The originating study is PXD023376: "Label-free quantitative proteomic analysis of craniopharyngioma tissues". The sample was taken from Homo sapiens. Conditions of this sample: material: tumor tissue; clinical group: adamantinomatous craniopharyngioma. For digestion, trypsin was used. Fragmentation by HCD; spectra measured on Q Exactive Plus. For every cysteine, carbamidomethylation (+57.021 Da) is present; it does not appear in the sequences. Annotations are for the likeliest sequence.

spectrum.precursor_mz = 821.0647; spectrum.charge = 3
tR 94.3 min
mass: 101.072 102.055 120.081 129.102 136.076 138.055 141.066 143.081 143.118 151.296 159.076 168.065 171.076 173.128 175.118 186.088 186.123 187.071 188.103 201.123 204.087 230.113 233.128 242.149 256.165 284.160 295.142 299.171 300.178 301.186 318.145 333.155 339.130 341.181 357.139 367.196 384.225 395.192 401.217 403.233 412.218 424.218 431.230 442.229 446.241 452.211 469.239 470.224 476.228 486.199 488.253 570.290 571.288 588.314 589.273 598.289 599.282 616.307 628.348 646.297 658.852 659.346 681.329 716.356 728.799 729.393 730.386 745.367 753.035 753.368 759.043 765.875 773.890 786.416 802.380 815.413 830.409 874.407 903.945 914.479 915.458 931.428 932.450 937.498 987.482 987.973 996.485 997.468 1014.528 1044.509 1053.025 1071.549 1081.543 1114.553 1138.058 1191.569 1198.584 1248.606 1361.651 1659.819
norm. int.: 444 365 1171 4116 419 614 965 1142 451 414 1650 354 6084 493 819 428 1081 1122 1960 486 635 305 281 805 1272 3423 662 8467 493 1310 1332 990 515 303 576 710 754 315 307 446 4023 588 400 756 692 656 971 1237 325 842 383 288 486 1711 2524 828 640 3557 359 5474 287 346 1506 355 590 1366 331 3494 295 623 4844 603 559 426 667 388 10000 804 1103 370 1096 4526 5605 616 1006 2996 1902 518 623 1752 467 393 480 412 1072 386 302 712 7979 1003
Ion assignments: 175.118 [y1] | 476.228 [y4] | 589.273 [y5] | 295.142 [y5++] | 646.297 [y6] | 745.367 [y7] | 874.407 [y8] | 931.428 [y9] | 1044.509 [y10] | 1191.569 [y11] | 1248.606 [y12] | 1361.651 [y13] | 681.329 [y13++] | 773.890 [y15++] | 1659.819 [y16] | 830.409 [y16++] | 903.945 [y17++] | 932.450 [y18++] | 996.485 [y19++] | 1053.025 [y20++] | 1081.543 [y21++] | 1138.058 [y22++] | 759.043 [y22+++] | 187.071 [b2] | 357.139 [b4] | 470.224 [b5] | 598.289 [b6] | 802.380 [b8] | 765.875 [b15++] | 987.482 [y19-H2O++] | 987.973 [y19-NH3++] | 339.130 [b4-H2O] | 452.211 [b5-H2O] | 159.076 [a2] | 442.229 [a5] | 570.290 [a6] | 143.081 [P[Oxidation]G-CO internal] | 171.076 [P[Oxidation]G internal] | 186.088 [QG internal] | 186.123 [GK internal] | 242.149 [LQ internal] | 284.160 [P[Oxidation]GL internal] | 299.171 [GLQ internal] | 318.145 [GFP[Oxidation] internal] | 333.155 [QGF internal] | 412.218 [P[Oxidation]GLQ internal] | 431.230 [P[Oxidation]GFL internal] | 446.241 [LQGF internal] | 469.239 [P[Oxidation]GLQG internal] | 488.253 [P[Oxidation]GFLG internal] | 616.307 [P[Oxidation]GLQGF internal] | 101.072 [immonium Q] | 102.055 [immonium E] | 120.081 [immonium F]
Leading candidate: GEP[Oxidation]GLQGFP[Oxidation]GKP[Oxidation]GFLGEVGP[Oxidation]P[Oxidation]GMR
Confidence in the match: possible, 55%
Other possibilities: GEP[Oxidation]GLQGFP[Oxidation]GKP[Oxidation]GFLGEVGP[Oxidation]PGM[Oxidation]R - unlikely, 10%; GEP[Oxidation]GLQGFP[Oxidation]GKP[Oxidation]GFLGEVGPP[Oxidation]GM[Oxidation]R - unlikely, 10%; anything else - unlikely, 25%